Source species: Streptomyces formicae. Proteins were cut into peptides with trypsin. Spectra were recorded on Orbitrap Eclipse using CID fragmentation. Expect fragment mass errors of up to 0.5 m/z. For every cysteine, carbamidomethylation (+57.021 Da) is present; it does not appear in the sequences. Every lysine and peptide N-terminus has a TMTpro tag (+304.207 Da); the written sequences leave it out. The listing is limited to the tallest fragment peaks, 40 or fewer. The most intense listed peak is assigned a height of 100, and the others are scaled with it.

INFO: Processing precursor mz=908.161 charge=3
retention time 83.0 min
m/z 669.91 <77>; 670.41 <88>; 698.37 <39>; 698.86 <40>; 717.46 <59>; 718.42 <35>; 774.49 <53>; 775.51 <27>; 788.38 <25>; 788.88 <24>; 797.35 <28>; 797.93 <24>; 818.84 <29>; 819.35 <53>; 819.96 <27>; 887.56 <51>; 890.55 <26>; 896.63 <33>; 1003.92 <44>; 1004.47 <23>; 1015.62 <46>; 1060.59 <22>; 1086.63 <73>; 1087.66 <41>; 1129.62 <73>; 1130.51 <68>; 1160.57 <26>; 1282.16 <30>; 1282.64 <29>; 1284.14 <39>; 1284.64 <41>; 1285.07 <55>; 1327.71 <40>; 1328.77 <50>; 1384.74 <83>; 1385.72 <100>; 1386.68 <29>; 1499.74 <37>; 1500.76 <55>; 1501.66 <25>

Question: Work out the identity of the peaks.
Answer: 1129.62 [y11] | 1327.71 [y13 +PT] | 1384.74 [y14 +G] | 1499.74 [y15 +D] | 819.35 [y16++ +H] | 1160.57 [y24++] | 774.49 [b5] | 887.56 [b6 +I] | 1015.62 [b8 +GA] | 1086.63 [b9 +A] | 669.91 [b11++ +HD] | 698.86 [b12++ +G] | 797.35 [b14++ +PT] | 896.63 [b16++ +PT] | 788.38 [b14-H2O++] | 717.46 [y7 or b4] | 1003.92 [y21++ or b18++] | 775.51 [b5 isotope] | 1087.66 [b9 isotope]

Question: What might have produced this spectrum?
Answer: VAELGIGAAHDGPTPTVDSLSAALR (prob. 99%)

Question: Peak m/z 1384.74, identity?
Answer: m/z 1384.74 corresponds to y14, i.e. the last 14 residues (GPTPTVDSLSAALR), charge 1+.

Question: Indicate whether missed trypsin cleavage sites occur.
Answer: No, none.

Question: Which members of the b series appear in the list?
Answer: b5, b6, b8, b9, b11, b12, b14 and b16.